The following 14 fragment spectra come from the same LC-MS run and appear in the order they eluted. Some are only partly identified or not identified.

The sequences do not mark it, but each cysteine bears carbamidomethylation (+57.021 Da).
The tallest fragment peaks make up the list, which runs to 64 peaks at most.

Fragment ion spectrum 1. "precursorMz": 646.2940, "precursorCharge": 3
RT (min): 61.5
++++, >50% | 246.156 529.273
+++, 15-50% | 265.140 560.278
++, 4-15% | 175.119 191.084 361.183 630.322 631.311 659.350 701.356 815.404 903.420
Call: MSTVDREDSTNATPADAR
Conf.: highly likely
Modified residues: none
Monoisotopic mass: 1935.8592 Da
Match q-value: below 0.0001
Source protein: RAVE complex protein Rav1 C-terminal domain-containing protein (rbc-1, A0A4V0IKJ4)
Organism: Caenorhabditis elegans
Residues the ladder does not order: S2-T10, P14-A15
What each peak is: {"y2": 246.156, "y5": 529.273, "y5²⁺": 265.140, "y17²⁺": 903.420, "y1": 175.119, "y6": 630.322, "y7": 701.356, "y8": 815.404, "y3": 361.183, "a2": 191.084}

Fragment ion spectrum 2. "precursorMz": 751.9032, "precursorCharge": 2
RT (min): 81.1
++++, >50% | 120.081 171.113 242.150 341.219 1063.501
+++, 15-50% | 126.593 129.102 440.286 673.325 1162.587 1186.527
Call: VAAVVVQYPNTEGR
Conf.: highly likely
Modified residues: none
Monoisotopic mass: 1501.7889 Da
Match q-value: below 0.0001
Source protein: Glycine cleavage system P protein (gldc-1, Q21962)
Organism: Caenorhabditis elegans
Residues the ladder does not order: V1-A2, V6-Y8, P9-R14
What each peak is: {"b3": 242.150, "b2": 171.113, "b4": 341.219, "y6": 673.325, "b5": 440.286, "y10": 1162.587}

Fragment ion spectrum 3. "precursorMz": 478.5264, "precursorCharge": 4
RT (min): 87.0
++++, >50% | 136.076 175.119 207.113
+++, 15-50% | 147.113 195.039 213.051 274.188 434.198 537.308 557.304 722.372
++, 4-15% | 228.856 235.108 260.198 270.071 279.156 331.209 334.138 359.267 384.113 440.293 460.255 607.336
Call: HQKVVEIAPAPALPEGVR
Conf.: highly likely
Modified residues: none
Monoisotopic mass: 1910.0738 Da
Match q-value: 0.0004
Source protein: Pyruvate carboxylase 1 (pyc-1, O17732)
Organism: Caenorhabditis elegans
Residues the ladder does not order: H1-A10, P11-L13
What each peak is: {"y1": 175.119, "y5": 557.304, "b10²⁺": 537.308, "y2": 274.188, "y3": 331.209, "y5²⁺": 279.156, "y4": 460.255}

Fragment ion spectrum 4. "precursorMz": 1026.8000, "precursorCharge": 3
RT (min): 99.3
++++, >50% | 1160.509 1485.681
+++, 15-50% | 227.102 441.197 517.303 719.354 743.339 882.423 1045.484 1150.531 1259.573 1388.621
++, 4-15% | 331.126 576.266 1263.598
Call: FLKQESCQEISNEPEVDYYSDLQEK
Conf.: highly likely
Modified residues: only the fixed ones
Monoisotopic mass: 3077.3812 Da
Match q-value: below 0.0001
Source protein: AO13 ankyrin (unc-44, Q17343)
Organism: Caenorhabditis elegans
Residues the ladder does not order: F1-E9, S11-E13, S20-D21, L22-K25
What each peak is: {"y12": 1485.681, "y9": 1160.509, "internal-EP": 227.102, "y8": 1045.484, "y6": 719.354, "y12²⁺": 743.339, "y7": 882.423, "y10": 1259.573, "internal-PEVD": 441.197, "y4": 517.303, "b9": 1150.531, "y11": 1388.621, "b10": 1263.598, "internal-SNE": 331.126}

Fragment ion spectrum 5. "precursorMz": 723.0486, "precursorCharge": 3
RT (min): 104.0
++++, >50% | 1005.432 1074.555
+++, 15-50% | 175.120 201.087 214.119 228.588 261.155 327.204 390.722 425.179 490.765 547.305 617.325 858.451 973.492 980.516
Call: KKHTDAVAELTDQLDQLNK
Conf.: highly likely
Modified residues: none
Monoisotopic mass: 2166.1281 Da
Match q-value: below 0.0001
Source protein: Myosin-4 (unc-54, P02566)
Organism: Caenorhabditis elegans
Residues the ladder does not order: K1-V7, A8-E9, D12-L14, D15-L17, N18-K19
What each peak is: {"y9": 1074.555, "y2": 261.155, "y8": 973.492, "b9²⁺": 490.765, "b7²⁺": 390.722, "b9": 980.516, "y5": 617.325, "internal-AE": 201.087, "b10²⁺": 547.305, "internal-HTDA": 425.179}

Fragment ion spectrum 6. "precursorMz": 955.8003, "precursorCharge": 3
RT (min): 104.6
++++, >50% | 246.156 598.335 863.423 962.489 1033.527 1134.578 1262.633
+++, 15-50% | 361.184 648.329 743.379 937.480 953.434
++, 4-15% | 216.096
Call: IGTGQVETMEGTTGAGIQTAVNTSSIDAR
Conf.: highly likely
Modified residues: none
Monoisotopic mass: 2864.3822 Da
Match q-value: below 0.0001
Source protein: Ribosomal protein S11 (mrps-11, Q23155)
Organism: Caenorhabditis elegans
Residues the ladder does not order: I1-I17, N22-T23, S24-I26, A28-R29
What each peak is: {"y2": 246.156, "y8": 863.423, "y9": 962.489, "y10": 1033.527, "y12": 1262.633, "y11": 1134.578, "y6": 648.329, "y15-H2O²⁺": 743.379, "y3": 361.184, "internal-NT": 216.096}

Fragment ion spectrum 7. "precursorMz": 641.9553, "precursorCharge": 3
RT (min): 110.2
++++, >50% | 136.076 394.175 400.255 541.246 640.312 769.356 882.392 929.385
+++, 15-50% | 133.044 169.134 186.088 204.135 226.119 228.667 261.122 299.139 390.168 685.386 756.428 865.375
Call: VGDPQEANAICEVFCSK
Conf.: highly likely
Modified residues: only the fixed ones
Monoisotopic mass: 1922.8502 Da
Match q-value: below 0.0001
Source protein: Fatty acid synthase (fasn-1, P91871)
Organism: Caenorhabditis elegans
Residues the ladder does not order: V1-A9, C15-K17
What each peak is: {"y7": 929.385, "y4": 541.246, "y3": 394.175, "y6": 769.356, "b9": 882.392, "y5": 640.312, "internal-PQ": 226.119, "b9-NH3": 865.375, "immonium C(cam)": 133.044, "internal-AN": 186.088}

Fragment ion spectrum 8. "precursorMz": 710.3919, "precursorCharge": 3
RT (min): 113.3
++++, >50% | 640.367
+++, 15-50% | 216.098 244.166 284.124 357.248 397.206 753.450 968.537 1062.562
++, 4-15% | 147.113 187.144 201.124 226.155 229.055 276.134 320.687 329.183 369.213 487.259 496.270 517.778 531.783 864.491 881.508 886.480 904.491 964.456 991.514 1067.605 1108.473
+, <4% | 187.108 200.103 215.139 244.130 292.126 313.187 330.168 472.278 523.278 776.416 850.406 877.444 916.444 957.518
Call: VKGVSGTFQSAVSQLPADLPK
Conf.: almost certain
Modified residues: none
Monoisotopic mass: 2128.1528 Da
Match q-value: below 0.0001
Source protein: ATP synthase subunit d, mitochondrial (atp-5, Q17763)
Organism: Caenorhabditis elegans
Residues the ladder does not order: V1-Q9, P16-A17
What each peak is: {"y6": 640.367, "y9": 968.537, "y2": 244.166, "internal-QS": 216.098, "b11": 1062.562, "y7": 753.450, "internal-PAD": 284.124, "internal-LPAD": 397.206, "y3": 357.248, "y10": 1067.605, "b10-H2O²⁺": 487.259, "internal-FQ": 276.134, "y8": 881.508, "b9-H2O": 886.480, "b11²⁺": 531.783, "y6²⁺": 320.687, "b10": 991.514, "y1": 147.113, "b9": 904.491, "y2-H2O": 226.155, "y8-NH3": 864.491, "b10²⁺": 496.270, "internal-SQL": 329.183, "internal-GVS": 244.130, "y4": 472.278, "b11-NH3²⁺": 523.278, "internal-VS": 187.108}

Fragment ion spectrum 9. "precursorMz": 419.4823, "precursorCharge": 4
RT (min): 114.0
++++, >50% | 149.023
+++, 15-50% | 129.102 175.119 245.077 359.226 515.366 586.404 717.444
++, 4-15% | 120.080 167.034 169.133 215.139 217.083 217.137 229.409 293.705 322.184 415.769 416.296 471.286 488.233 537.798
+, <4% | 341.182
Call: TKEELDELMAVIKR
Conf.: almost certain
Modified residues: none
Monoisotopic mass: 1673.9022 Da
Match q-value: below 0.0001
Source protein: Syntaxin-1A homolog (unc-64, O16000)
Organism: Caenorhabditis elegans
Residues the ladder does not order: T1-E4, D6-E7, I12-K13
What each peak is: {"y5": 586.404, "y6²⁺": 359.226, "y6": 717.444, "y1": 175.119, "y4": 515.366, "internal-DE": 245.077, "y3": 416.296, "y8-H2O²⁺": 471.286, "b4": 488.233, "y7²⁺": 415.769, "internal-DE-CO": 217.083, "y9²⁺": 537.798, "y5²⁺": 293.705, "b3-H2O": 341.182}

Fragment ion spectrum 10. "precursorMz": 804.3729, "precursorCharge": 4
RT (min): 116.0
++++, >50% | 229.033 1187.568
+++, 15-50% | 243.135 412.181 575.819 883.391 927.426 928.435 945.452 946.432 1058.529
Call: VRPEDFNSLELDNSLTDGETVHEMMAHK
Conf.: about even
What each peak is: {"b10": 1187.568, "b8": 945.452, "internal-LE": 243.135, "b8-H2O 13C": 928.435, "y7": 883.391, "b8-H2O": 927.426, "b9": 1058.529}

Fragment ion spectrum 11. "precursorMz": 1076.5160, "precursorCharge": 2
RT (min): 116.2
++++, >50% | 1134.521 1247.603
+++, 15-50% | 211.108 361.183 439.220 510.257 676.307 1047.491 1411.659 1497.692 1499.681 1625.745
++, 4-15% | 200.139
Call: QVDLAQSYISGGGSIWEGER
Conf.: highly likely
Modified residues: none
Monoisotopic mass: 2151.0233 Da
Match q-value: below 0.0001
Source protein: Kinesin-like protein unc-104 (unc-104, P23678)
Organism: Caenorhabditis elegans
Residues the ladder does not order: Q1-A5, S7-Y8, G11-I15, W16-E17, G18-R20
What each peak is: {"y11": 1134.521, "y12": 1247.603, "y14": 1497.692, "y10": 1047.491, "y15": 1625.745, "y3": 361.183, "b4-NH3": 439.220, "b2-NH3": 211.108, "y5": 676.307, "b5-NH3": 510.257, "a2": 200.139}

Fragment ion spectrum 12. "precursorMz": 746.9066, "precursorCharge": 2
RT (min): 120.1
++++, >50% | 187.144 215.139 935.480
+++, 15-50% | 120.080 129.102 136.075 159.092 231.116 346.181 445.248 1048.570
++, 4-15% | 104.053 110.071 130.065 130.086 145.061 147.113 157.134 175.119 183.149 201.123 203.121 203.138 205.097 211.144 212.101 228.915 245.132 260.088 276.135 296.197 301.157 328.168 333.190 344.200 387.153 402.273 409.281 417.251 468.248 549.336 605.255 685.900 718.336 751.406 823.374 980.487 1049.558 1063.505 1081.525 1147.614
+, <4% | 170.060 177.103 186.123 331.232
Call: TLMVLPSSDFALAK
Conf.: almost certain
Modified residues: none
Monoisotopic mass: 1491.8007 Da
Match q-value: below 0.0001
Source protein: Eukaryotic translation initiation factor 3 subunit K (eif-3.K, Q9XUP3)
Organism: Caenorhabditis elegans
Residues the ladder does not order: T1-L2, P6-S7, S8-D9, L12-A13
What each peak is: {"y9": 935.480, "b2": 215.139, "a2": 187.144, "b3": 346.181, "internal-MV": 231.116, "y10": 1048.570, "b4": 445.248, "immonium F": 120.080, "y1-H2O": 129.102, "internal-PSSDFA": 605.255, "immonium M": 104.053, "internal-LP-CO": 183.149, "internal-MV-CO": 203.121, "y1": 147.113, "y11": 1147.614, "internal-LP": 211.144, "y2-NH3": 201.123, "y1-NH3": 130.086, "internal-LM": 245.132, "y9²⁺": 468.248, "a4": 417.251, "internal-PSSD": 387.153, "b3-H2O": 328.168, "internal-LMV": 344.200, "y4": 402.273, "y5": 549.336, "y7": 751.406, "y3": 331.232}

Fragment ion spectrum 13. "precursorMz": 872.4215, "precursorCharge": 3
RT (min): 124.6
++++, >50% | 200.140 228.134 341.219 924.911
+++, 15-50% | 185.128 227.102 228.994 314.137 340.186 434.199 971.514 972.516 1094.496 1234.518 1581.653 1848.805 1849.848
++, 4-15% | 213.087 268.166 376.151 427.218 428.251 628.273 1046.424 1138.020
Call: NLLSPELPAVAEFSTGETMGHSGDR
Conf.: highly likely
Modified residues: none
Monoisotopic mass: 2614.2333 Da
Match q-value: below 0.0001
Source protein: Probable 3-ketoacyl-CoA thiolase (hadb-1, P34255)
Organism: Caenorhabditis elegans
Residues the ladder does not order: N1-L2, P5-L7, P8-V10, A11-F13, S14-T15, G16-M19, G20-H21, S22-R25
What each peak is: {"a2": 200.140, "b2": 228.134, "b3": 341.219, "y18²⁺": 924.911, "internal-PEL": 340.186, "internal-PE": 227.102, "y15": 1581.653, "y18": 1848.805, "y21²⁺": 1094.496, "internal-SPE": 314.137, "y12": 1234.518, "y4": 434.199, "b4": 428.251, "y6": 628.273, "internal-PAV": 268.166, "y22²⁺": 1138.020, "internal-LSPE": 427.218, "y10": 1046.424}

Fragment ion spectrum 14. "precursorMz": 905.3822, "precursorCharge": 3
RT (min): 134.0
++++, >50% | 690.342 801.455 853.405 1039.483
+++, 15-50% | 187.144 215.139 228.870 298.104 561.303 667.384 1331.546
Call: EGENAASHLTDMQCMWYELESGR
Conf.: about even
What each peak is: {"y7": 853.405, "y6": 690.342, "y8": 1039.483, "internal-LT": 215.139, "internal-LT-CO": 187.144, "y5": 561.303, "b3-H2O": 298.104}

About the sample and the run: The analysed material came from Caenorhabditis elegans. Sample details: material: whole animals, neuronal proteins labelled by TurboID; genotype: pan-neuronal pkc-1(A160E) gain of function; pan-neuronal TurboID; time: young adult; extract: streptavidin-enriched proteins, total peptides. The protease used was trypsin. Instrument and fragmentation method: Q Exactive HF, HCD.